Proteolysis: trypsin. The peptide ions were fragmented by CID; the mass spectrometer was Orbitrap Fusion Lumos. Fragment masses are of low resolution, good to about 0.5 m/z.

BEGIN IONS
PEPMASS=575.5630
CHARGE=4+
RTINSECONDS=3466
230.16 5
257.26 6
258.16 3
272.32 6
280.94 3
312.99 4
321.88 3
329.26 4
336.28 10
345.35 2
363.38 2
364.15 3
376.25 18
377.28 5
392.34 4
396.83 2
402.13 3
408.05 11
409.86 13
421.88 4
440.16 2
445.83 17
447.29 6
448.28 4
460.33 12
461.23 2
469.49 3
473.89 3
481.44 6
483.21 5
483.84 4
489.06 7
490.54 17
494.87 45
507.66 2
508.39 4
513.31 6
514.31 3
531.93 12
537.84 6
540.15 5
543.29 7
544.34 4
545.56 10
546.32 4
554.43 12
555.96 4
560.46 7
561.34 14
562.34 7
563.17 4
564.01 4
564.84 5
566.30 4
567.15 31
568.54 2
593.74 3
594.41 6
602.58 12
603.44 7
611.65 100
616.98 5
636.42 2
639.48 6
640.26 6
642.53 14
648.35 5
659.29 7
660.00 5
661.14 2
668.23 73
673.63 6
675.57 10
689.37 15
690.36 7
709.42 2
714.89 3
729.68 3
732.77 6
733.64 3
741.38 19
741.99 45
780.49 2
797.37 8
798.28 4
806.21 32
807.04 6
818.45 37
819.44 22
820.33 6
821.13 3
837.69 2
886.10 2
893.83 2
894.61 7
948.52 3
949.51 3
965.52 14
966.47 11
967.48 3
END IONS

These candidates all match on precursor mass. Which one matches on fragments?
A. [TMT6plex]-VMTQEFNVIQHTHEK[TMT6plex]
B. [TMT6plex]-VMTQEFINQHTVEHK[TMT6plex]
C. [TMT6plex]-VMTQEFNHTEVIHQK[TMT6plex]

Answer: B
Matched b and y ions: 16 for A, 24 for B and 16 for C.

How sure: near certain, 99%
Peak assignments:
y8++	611.65
y9++	668.23
y10+++	494.87
b5+	818.45
y11++	806.21
b5+ isotope	819.44
y4+ or y10++	741.38
y1+	376.25
y6++	490.54
y9+++	445.83
b4+	689.37
b3+	561.34
y3+	642.53
b6+	965.52
b5++	409.86
b2+	460.33
y7++	554.43
y8-H2O++	602.58
y8+++	408.05
y7-H2O++	545.56
b3-H2O+	543.29
b4+ isotope	690.36
y2+	513.31
y1+ isotope	377.28
b1+	329.26
b2+ isotope	461.23